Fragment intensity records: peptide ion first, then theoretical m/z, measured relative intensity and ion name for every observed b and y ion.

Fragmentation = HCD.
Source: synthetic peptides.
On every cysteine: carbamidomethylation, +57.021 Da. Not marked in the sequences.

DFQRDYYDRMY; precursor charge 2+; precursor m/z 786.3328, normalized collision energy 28
182.081 49 y1
263.103 22 b2
313.122 36 y2
391.161 15 b3
469.223 309 y3
547.262 42 b4
584.250 33 y4
591.256 15 y8 2+
630.276 208 b9 2+
655.285 30 y9 2+
662.289 166 b5
695.796 73 b10 2+
728.819 999 y10 2+
747.313 64 y5
825.353 46 b6
910.376 160 y6
988.416 69 b7
1025.403 85 y7
1103.443 255 b8

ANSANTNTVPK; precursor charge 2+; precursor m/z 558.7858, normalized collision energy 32
147.113 115 y1
186.087 421 b2
244.166 999 y2
273.119 146 b3
343.234 67 y3
344.156 25 b4
444.282 30 y4
659.372 176 y6
773.415 344 y7
844.452 211 y8
873.406 63 b9
931.484 376 y9

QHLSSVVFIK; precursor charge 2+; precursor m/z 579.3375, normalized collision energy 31
147.113 684 y1
260.197 393 y2
266.125 243 b2
379.209 193 b3
407.265 521 y3
506.334 179 y4
515.308 361 y9 2+
553.273 13 b5
605.402 75 y5
652.341 75 b6
692.434 251 y6
751.410 176 b7
779.466 995 y7
892.550 999 y8
898.478 128 b8
1011.562 21 b9

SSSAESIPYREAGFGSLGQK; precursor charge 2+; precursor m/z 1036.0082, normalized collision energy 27
332.193 410 y3
445.277 210 y4
589.330 265 y6
662.299 140 b7
705.362 302 y13 2+
793.420 190 y8
805.420 402 y15 2+
1207.559 185 b11
1278.596 150 b12
1409.717 999 y13
1482.686 185 b14
1739.823 219 b17

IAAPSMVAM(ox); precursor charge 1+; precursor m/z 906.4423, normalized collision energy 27
166.053 44 y1
185.128 20 b2
237.090 101 y2
256.166 39 b3
336.159 84 y3
353.218 17 b4
440.250 27 b5
467.199 90 y4
571.291 254 b6
651.284 999 y6
670.359 434 b7
722.321 388 y7
741.396 146 b8
793.358 20 y8

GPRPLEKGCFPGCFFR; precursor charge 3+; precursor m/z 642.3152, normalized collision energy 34
155.081 60 b2
175.119 200 y1
311.183 151 b3
322.187 24 y2
392.184 219 y6 2+
418.243 73 b8 2+
465.718 24 y7 2+
469.256 59 y3
498.258 84 b9 2+
521.319 102 b5
571.792 36 b10 2+
629.286 54 y4
638.292 34 y10 2+
650.362 268 b6
686.308 256 y5
778.457 114 b7
783.361 999 y6
835.478 72 b8
930.429 154 y7
995.509 39 b9
1090.460 44 y8
1142.578 28 b10
1147.481 87 y9

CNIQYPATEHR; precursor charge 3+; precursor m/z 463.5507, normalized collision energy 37
175.119 594 y1
275.081 757 b2
312.178 730 y2
355.683 261 y6 2+
388.165 599 b3
437.214 22 y7 2+
441.220 169 y3
516.224 204 b4
542.268 647 y4
613.305 703 y5
679.287 27 b5
710.358 999 y6
873.421 145 y7

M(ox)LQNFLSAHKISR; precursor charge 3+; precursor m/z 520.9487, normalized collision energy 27
175.119 54 y1
261.127 207 b2
262.151 24 y2
320.698 75 y5 2+
356.217 27 y6 2+
375.235 80 y3
389.185 101 b3
399.733 145 y7 2+
456.275 161 y8 2+
503.330 96 y4
529.809 198 y9 2+
586.830 617 y10 2+
640.389 82 y5
650.297 45 b5
650.860 999 y11 2+
707.402 273 y12 2+
711.426 42 y6
763.381 8 b6
798.458 132 y7
911.542 51 y8
1058.611 21 y9
1172.653 7 y10

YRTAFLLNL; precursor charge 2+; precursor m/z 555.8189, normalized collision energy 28
132.102 100 y1
246.145 397 y2
320.166 38 b5 2+
320.172 38 b2
359.229 51 y3
376.708 81 b6 2+
433.250 82 b7 2+
472.313 11 y4
490.272 29 b8 2+
492.257 38 b4
639.325 269 b5
752.409 999 b6
865.493 965 b7
979.536 279 b8

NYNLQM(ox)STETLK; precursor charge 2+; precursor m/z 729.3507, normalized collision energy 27
147.113 168 y1
260.197 115 y2
278.114 999 b2
361.245 182 y3
392.156 494 b3
477.234 128 y8 2+
490.287 91 y4
505.241 233 b4
533.776 107 y9 2+
590.798 148 y10 2+
591.335 112 y5
633.299 59 b5
672.329 153 y11 2+
678.367 342 y6
780.334 31 b6
825.402 538 y7
867.367 15 b7
953.461 689 y8
968.414 6 b8
1066.545 460 y9
1097.457 16 b9
1180.588 752 y10
1198.505 13 b10
1311.589 6 b11
1343.651 10 y11

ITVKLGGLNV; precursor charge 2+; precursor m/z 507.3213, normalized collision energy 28
118.086 239 y1
215.139 772 b2
232.129 485 y2
314.207 9 b3
335.218 8 b7 2+
345.213 15 y3
391.760 25 b8 2+
400.255 15 y8 2+
402.235 10 y4
442.302 77 b4
448.782 119 b9 2+
450.779 18 y9 2+
459.256 33 y5
555.386 123 b5
572.340 100 y6
612.408 62 b6
669.429 212 b7
700.435 350 y7
782.513 593 b8
799.504 999 y8
896.556 299 b9
900.551 572 y9